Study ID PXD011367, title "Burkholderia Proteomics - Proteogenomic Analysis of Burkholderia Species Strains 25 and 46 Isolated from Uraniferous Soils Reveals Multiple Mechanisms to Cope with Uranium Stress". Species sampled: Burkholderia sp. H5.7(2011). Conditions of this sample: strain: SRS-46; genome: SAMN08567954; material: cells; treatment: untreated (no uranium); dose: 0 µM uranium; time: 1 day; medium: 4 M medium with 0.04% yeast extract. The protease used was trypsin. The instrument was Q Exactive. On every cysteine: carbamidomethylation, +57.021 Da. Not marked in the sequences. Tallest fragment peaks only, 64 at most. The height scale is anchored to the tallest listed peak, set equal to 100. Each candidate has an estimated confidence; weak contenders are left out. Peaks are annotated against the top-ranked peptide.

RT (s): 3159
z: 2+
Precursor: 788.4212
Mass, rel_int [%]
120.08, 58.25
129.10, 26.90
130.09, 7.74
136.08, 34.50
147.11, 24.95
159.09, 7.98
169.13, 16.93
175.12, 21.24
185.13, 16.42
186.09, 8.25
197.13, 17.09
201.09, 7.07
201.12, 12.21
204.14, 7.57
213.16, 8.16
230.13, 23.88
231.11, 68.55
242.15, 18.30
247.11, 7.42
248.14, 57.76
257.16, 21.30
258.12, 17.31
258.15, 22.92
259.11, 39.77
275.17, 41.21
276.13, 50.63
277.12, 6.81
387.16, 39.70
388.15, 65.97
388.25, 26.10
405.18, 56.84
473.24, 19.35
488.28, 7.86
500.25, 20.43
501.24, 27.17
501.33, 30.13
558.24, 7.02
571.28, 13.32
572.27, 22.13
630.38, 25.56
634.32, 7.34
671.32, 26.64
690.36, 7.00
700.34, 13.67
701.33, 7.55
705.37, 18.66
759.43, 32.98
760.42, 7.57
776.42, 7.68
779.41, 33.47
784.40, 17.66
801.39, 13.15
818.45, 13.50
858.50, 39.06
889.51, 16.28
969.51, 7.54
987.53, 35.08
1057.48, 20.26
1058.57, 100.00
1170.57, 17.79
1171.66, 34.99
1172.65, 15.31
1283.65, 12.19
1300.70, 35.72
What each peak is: 147.11 = y1, 275.17 = y2, 388.25 = y3, 630.38 = y5, 759.43 = y6, 858.50 = y7, 987.53 = y8, 1058.57 = y9, 1171.66 = y10, 1300.70 = y11, 276.13 = b2, 405.18 = b3, 129.10 = y1-H2O, 130.09 = y1-NH3, 257.16 = y2-H2O, 258.12 = b2-H2O, 259.11 = b2-NH3, 387.16 = b3-H2O, 388.15 = b3-NH3, 500.25 = b4-H2O, 571.28 = b5-H2O, 572.27 = b5-NH3, 700.34 = b6-H2O, 1057.48 = b9-H2O, 1170.57 = b10-H2O, 1283.65 = b11-H2O, 248.14 = a2, 779.41 = prec-H2O++, 185.13 = internal IA, 201.09 = internal AE, 242.15 = internal LQ, 277.12 = internal FE, 120.08 = Imm-F
First choice: QFEIAEVEELLQK
Match confidence: very strong, 99%
Mods: none; Share of listed intensity explained: 67%; Bond coverage: 10 of 12